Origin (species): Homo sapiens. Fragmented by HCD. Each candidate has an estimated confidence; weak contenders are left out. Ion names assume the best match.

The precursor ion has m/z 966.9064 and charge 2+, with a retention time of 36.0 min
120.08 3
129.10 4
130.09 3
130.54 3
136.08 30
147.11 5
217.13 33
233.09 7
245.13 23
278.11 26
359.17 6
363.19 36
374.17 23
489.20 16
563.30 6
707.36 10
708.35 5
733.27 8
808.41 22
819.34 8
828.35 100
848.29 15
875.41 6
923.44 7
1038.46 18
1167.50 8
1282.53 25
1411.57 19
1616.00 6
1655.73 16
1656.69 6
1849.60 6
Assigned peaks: 147.11 is y1, 363.19 is y3, 563.30 is y5, 707.36 is y7, 808.41 is y8, 923.44 is y9, 1038.46 is y10, 1167.50 is y11, 1282.53 is y12, 1411.57 is y13, 828.35 is y15^2+, 278.11 is b2, 129.10 is y1-18, 130.09 is y1-17, 819.34 is y15-18^2+, 217.13 is int(PF-28), 245.13 is int(PF), 359.17 is int(NPF), 374.17 is int(PFE), 489.20 is int(PFED), 733.27 is int(PFEDED), 120.08 is imm(F), 136.08 is imm(Y)
Best match: YNPFEDEDDTGSTVSEK (confident)
Calculated mass: 1931.7909 Da
Error: +3.8 ppm
Share of listed intensity explained: 86%
Protein match: Protein kinase C and casein kinase substrate in neurons protein 2 (PACSIN2, Q9UNF0)
Observed mass: 1931.798 Da